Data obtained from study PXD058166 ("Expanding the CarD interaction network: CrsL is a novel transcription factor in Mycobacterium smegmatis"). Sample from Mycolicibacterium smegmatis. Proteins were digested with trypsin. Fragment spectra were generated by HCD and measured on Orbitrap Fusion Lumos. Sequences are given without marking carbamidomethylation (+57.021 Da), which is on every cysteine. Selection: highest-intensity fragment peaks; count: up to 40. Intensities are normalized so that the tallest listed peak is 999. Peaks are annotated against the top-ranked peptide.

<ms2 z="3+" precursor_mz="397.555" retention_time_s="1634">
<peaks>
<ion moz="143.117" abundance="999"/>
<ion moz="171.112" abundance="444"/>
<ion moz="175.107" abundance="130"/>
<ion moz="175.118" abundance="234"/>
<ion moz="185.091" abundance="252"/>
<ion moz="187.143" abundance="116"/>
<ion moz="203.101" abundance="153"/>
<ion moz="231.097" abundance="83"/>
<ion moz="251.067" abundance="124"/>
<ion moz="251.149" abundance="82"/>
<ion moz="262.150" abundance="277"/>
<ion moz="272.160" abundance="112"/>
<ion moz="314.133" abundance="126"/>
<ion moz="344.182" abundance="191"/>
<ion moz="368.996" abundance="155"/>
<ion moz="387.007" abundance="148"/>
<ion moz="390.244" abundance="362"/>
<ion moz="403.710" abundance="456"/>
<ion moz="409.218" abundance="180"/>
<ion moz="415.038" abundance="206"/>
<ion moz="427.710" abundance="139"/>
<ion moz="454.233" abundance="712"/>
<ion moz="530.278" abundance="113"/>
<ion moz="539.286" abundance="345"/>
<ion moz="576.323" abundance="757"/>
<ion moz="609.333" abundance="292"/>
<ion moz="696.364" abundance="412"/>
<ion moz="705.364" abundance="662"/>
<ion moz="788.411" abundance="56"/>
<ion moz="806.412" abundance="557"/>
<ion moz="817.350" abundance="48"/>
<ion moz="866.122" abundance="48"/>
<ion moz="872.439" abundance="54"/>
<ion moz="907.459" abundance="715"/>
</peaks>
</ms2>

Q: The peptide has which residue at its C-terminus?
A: R (arginine).

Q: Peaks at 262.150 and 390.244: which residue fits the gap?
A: The separation is 128.094, consistent with lysine (K) at residue mass 128.095.

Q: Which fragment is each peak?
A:
143.117,a2
171.112,b2
175.107,int(TT-CO)
175.118,y1
185.091,int(TT-H2O)
203.101,int(TT)
231.097,int(TE)
262.150,y2
272.160,int(GIT)
344.182,y5-H2O(2+)
390.244,y3
403.710,y6(2+)
454.233,y7(2+)
530.278,y9-H2O(2+)
539.286,y9(2+)
576.323,y4
705.364,y5
806.412,y6
907.459,y7

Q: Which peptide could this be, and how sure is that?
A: LGITTEWKSR [0.99]

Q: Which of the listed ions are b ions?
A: b2.